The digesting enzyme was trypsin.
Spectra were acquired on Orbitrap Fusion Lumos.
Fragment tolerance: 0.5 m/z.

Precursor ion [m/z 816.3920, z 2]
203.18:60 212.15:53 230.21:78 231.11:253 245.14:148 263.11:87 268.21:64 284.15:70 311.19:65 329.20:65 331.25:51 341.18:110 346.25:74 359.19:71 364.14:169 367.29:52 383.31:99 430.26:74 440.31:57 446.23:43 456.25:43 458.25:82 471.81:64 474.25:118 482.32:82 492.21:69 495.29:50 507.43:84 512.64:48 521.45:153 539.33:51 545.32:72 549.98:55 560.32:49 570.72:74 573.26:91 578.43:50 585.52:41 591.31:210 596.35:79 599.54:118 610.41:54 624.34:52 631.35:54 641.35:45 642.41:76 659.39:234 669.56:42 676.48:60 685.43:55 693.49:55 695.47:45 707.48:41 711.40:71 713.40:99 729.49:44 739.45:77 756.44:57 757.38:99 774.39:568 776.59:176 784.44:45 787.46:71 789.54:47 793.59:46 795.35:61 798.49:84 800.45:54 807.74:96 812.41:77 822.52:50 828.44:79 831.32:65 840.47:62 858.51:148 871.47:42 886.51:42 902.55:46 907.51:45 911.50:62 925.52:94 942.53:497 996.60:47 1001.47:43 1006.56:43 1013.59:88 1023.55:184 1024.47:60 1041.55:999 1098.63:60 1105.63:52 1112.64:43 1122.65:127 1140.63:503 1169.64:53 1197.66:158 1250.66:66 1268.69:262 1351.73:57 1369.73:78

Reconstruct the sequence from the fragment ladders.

Taking the precursor at m/z 816.3920 with its charge of 2+, we get a neutral mass of 1630.769 Da.

Take water plus a proton (19.018) as the start and read the y series from the C-terminus:
y2 263.11: +244.09 = possibly D + E, or F + P, or L/I + M, or M(+15.99) + P
y3 364.14: +101.03 = T
y? 492.21: +128.07 = possibly K/Q, or A + G
y? 591.31: +99.10 = V
y? 858.51: +267.20 = a gap, not read here
Whole peptide (MH+) minus the last y ion: 773.27 = a gap, not read here

b series, N-terminal residue first, counted from a proton (1.007):
b2 230.21: +229.20 = possibly D + N, or K/Q + T
b3 331.25: +101.04 = T
b4 446.23: +114.98 = D
b5 560.32: +114.09 = N
b6 659.39: +99.07 = V
b7 774.39: +115.00 = D
b8 871.47: +97.08 = P
b9 942.53: +71.06 = A
b10 1041.55: +99.02 = V
b11 1140.63: +99.08 = V
b12 1197.66: +57.03 = G
b13 1268.69: +71.03 = A
b14 1369.73: +101.04 = T
Subtracting water and the last b ion from MH+: 244.04 = possibly D + E, or F + P, or L/I + M, or M(+15.99) + P

So far the sequence reads [229.20]TDNVDPAVVGAT[244.09], with masses in place of the unread parts.

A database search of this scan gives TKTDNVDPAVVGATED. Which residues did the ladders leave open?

229.20 Da is TK, whose residues add up to 229.143.
244.09 Da is ED, whose residues add up to 244.070.
The peptide's calculated mass is 1630.769 Da.

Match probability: 99%
Marked peaks:
- 263.11: y2 +ED
- 364.14: y3 +T
- 492.21: y5 +GA
- 591.31: y6 +V
- 858.51: y9 +PAV
- 230.21: b2 +TK
- 331.25: b3 +T
- 446.23: b4 +D
- 560.32: b5 +N
- 659.39: b6 +V
- 774.39: b7 +D
- 871.47: b8 +P
- 942.53: b9 +A
- 1041.55: b10 +V
- 521.45: b10++
- 1140.63: b11 +V
- 1197.66: b12 +G
- 599.54: b12++
- 1268.69: b13 +A
- 1369.73: b14 +T
- 245.14: y2-H2O
- 346.25: y3-H2O
- 474.25: y5-H2O
- 573.26: y6-H2O
- 840.47: y9-H2O
- 212.15: b2-H2O
- 641.35: b6-H2O
- 642.41: b6-NH3
- 756.44: b7-H2O
- 757.38: b7-NH3
- 925.52: b9-NH3
- 1023.55: b10-H2O
- 1122.65: b11-H2O
- 1250.66: b13-H2O
- 1351.73: b14-H2O
- 631.35: a6
- 1013.59: a10
- 1112.64: a11
- 807.74: parent-H2O++